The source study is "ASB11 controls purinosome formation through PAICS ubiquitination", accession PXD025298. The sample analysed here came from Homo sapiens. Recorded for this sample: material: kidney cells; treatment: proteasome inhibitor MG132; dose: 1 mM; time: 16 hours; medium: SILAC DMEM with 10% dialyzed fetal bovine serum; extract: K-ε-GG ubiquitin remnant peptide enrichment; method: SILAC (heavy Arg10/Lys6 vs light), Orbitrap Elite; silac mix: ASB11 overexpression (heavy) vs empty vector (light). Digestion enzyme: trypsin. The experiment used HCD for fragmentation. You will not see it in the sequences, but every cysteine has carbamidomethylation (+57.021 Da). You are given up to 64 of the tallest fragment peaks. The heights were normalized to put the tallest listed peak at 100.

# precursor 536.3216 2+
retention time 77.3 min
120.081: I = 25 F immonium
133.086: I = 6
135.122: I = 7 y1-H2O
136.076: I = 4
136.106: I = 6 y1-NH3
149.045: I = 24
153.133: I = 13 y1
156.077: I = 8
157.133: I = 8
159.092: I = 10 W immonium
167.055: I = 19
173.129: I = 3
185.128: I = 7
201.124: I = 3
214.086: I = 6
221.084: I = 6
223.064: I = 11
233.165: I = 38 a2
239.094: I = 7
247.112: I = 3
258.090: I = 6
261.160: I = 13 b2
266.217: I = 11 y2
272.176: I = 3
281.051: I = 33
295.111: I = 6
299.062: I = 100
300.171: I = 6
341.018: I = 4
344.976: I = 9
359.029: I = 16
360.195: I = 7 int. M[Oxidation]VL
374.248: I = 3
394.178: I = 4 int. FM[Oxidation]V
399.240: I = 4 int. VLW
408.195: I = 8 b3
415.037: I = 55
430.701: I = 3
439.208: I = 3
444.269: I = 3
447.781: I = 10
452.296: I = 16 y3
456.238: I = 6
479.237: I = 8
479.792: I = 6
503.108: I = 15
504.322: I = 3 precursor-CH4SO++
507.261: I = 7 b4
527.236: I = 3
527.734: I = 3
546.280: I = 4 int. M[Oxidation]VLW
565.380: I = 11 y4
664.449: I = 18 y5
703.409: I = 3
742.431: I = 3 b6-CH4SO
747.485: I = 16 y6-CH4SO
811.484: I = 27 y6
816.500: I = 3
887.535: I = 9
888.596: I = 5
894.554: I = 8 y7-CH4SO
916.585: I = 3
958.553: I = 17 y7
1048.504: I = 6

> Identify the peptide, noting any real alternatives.
LFM[Oxidation]VLWLK[Label:13C(6)]
Confidence in the match: 99%

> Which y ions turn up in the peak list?
y1, y2, y3, y4, y5, y6 and y7.

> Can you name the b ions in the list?
b2, b3 and b4.

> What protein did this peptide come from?
Chloride intracellular channel protein 1 (CLIC1, O00299), residues 30 to 37.